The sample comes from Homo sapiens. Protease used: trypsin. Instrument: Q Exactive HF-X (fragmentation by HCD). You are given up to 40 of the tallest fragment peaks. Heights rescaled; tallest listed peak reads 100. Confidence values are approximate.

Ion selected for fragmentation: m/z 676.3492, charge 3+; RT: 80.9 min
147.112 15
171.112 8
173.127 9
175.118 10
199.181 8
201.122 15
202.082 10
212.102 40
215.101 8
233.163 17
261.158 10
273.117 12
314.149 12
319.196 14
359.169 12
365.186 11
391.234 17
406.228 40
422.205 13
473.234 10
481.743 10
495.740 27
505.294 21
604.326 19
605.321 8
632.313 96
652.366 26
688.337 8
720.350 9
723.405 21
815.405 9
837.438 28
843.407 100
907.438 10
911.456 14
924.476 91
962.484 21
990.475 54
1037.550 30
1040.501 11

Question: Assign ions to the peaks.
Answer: 147.112 = y1, 201.122 = y2-NH3, 202.082 = int(SN), 212.102 = int(PN), 233.163 = int(FL-CO), 261.158 = int(FL), 273.117 = int(SNA), 319.196 = y3, 359.169 = int(FPN), 365.186 = b7++, 406.228 = y4, 422.205 = b8++, 495.740 = b9++, 505.294 = y5, 632.313 = b6, 652.366 = y6, 688.337 = b13++, 723.405 = y7, 837.438 = y8, 843.407 = b8, 907.438 = y9-NH3, 924.476 = y9, 962.484 = a9, 990.475 = b9, 1037.550 = y10

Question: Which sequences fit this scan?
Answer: DRVGGFPNFLSNAFVSTAK
How sure: secure, 99%

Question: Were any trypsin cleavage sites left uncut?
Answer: Yes; the enzyme missed 1, after R2.

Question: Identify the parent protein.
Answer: Tudor-interacting repair regulator protein (NUDT16L1, Q9BRJ7), residues 152 to 170.

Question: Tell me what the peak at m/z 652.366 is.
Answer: m/z 652.366 represents y6, namely the last 6 residues (FVSTAK), charge 1+.

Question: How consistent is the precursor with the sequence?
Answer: With a calculated m/z of 676.3497, the error comes to -0.7 ppm.